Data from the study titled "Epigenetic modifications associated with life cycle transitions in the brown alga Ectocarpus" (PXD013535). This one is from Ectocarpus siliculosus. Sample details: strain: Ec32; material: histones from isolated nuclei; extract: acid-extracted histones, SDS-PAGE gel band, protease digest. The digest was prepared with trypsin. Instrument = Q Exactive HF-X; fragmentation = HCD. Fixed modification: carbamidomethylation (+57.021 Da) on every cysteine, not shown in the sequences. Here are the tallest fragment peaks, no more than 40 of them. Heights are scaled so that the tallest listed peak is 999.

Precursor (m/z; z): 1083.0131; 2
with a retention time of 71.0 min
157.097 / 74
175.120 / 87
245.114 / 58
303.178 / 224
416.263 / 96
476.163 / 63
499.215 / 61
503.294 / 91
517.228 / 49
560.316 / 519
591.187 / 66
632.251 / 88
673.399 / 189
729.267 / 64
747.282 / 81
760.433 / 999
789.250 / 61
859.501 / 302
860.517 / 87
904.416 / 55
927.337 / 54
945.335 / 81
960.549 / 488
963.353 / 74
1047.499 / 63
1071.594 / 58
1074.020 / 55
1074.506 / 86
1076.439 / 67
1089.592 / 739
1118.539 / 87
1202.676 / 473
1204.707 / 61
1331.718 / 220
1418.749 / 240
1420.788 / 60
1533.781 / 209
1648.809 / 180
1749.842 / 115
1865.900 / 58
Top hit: GVGSDTDDSEIETVSLGSIGAR
Confidence in the match: 99%
Modified residues: none
Chemical formula: C87H145N25O39
Share of listed intensity explained: 87%
Bond coverage: 17 of 21
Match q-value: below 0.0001
Protein match: SAM domain-containing protein (Esi_0002_0262, D7FQB1)
Residues: 349-370
Observed mass: 2164.012 Da
Stretches of unproven order: G1-V2, G3-D5, G20-A21
Peak assignments:
m/z 175.12: y1
m/z 303.18: y3
m/z 416.26: y4
m/z 503.29: y5
m/z 560.32: y6
m/z 673.40: y7
m/z 760.43: y8
m/z 859.50: y9
m/z 960.55: y10
m/z 1089.59: y11
m/z 1202.68: y12
m/z 1331.72: y13
m/z 1418.75: y14
m/z 1533.78: y15
m/z 1648.81: y16
m/z 1749.84: y17
m/z 157.10: b2
m/z 517.23: b6
m/z 632.25: b7
m/z 747.28: b8
m/z 963.35: b10
m/z 1076.44: b11
m/z 499.22: b6-18
m/z 729.27: b8-18
m/z 1074.02: precursor-18^2
m/z 1074.51: precursor-17^2